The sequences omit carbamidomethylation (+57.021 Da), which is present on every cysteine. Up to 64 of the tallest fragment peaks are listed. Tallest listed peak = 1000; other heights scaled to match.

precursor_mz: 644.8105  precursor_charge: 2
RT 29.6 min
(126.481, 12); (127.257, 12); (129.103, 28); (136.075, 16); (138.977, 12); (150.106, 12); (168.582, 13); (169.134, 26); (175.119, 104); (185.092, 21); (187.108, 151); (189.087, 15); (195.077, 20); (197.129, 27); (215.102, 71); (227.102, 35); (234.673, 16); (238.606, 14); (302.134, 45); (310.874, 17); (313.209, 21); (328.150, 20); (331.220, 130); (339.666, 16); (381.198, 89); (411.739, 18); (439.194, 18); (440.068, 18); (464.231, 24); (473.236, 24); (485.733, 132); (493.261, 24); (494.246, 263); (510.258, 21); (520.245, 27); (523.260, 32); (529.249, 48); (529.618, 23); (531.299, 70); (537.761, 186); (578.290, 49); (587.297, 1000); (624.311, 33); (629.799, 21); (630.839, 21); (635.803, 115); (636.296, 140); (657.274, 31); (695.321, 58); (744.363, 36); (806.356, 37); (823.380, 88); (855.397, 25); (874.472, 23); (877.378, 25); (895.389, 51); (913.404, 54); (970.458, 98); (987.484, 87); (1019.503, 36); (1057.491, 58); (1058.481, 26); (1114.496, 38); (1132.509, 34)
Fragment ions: 175.12 is y1 +R, 331.22 is y2 +R, 531.30 is y4 +AE, 381.20 is y6^2 +TE, 987.48 is y8 +PE, 494.25 is y8^2, 537.76 is y9^2 +S, 587.30 is y10^2 +V, 215.10 is b2 +DV, 302.13 is b3 +S, 1114.50 is b10, 313.21 is y2-18, 744.36 is y6-17, 970.46 is y8-17, 485.73 is y8-17^2, 1057.49 is y9-17, 529.25 is y9-17^2, 578.29 is y10-18^2, 187.11 is a2, 635.80 is p-18^2, 636.30 is p-17^2, 185.09 is int. SP, 227.10 is int. PE, 328.15 is int. PET, 657.27 is int. PETEAE
Peptide candidates:
1. DVSPETEAERR (confident)
PTMs: none
Chemical formula: C51H85N17O22
Error: +0.7 ppm
Explained intensity: 75%
Neutral mass: 1287.606 Da

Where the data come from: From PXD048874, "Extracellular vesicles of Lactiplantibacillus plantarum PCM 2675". Conditions of this sample: organism: Lactiplantibacillus plantarum; strain: PCM 2675; material: extracellular vesicles; medium: MRS agar. The peptides come from proteins digested with trypsin. MS used: Q Exactive HF.